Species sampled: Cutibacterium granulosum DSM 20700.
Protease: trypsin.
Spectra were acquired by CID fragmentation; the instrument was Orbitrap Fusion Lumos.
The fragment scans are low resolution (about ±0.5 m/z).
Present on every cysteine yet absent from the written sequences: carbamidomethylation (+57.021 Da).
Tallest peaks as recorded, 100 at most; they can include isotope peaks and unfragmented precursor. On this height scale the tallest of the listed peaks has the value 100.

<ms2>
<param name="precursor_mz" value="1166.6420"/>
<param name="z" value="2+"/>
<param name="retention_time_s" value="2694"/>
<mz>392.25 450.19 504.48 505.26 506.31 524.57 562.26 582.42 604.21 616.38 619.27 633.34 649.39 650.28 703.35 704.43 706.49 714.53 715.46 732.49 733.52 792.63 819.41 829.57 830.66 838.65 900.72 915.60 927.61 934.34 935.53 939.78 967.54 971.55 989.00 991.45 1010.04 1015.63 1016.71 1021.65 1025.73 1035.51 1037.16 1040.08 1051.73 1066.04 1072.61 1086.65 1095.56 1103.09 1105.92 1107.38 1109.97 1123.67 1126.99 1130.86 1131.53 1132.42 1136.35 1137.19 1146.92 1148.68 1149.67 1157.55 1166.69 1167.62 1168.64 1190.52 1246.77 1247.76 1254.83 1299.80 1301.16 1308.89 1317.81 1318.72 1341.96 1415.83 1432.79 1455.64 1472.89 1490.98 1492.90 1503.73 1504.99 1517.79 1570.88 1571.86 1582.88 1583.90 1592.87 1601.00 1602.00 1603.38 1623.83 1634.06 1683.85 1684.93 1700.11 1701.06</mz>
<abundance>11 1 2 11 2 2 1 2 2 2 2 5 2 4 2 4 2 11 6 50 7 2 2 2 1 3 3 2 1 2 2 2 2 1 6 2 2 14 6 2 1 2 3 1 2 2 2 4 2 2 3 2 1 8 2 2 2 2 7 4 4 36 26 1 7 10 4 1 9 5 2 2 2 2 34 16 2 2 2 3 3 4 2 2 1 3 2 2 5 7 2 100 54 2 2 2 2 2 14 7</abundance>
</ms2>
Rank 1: DLYLKVPADAPAGSATISTSVKK
Posterior probability: 0.99
Chemical formula: C104H174N26O34; Theoretical neutral mass: 2331.2686 Da; Mass error: +0.4 ppm; Share of listed intensity explained: 67%; Backbone bonds with an ion: 12 of 22
Matched peaks:
| m/z | ion |
|---|---|
| 649.39 | y6 |
| 1021.65 | y10 |
| 1149.67 | y12 |
| 1246.77 | y13 |
| 1317.81 | y14 |
| 1432.79 | y15 |
| 1601.00 | y17 |
| 1700.11 | y18 |
| 392.25 | b3 |
| 505.26 | b4 |
| 633.34 | b5 |
| 732.49 | b6 |
| 829.57 | b7 |
| 900.72 | b8 |
| 1015.63 | b9 |
| 1086.65 | b10 |
| 1570.88 | b16 |
| 1683.85 | b17 |
| 1582.88 | y17-H2O |
| 1583.90 | y17-NH3 |
| 714.53 | b6-H2O |
| 704.43 | a6 |
| 506.31 | b4 iso1 |
| 733.52 | b6 iso1 |
| 830.66 | b7 iso1 |
| 1016.71 | b9 iso1 |
| 1247.76 | y13 iso1 |
| 1318.72 | y14 iso1 |
| 1571.86 | b16 iso1 |
| 1602.00 | y17 iso1 |
| 1684.93 | b17 iso1 |
| 1701.06 | y18 iso1 |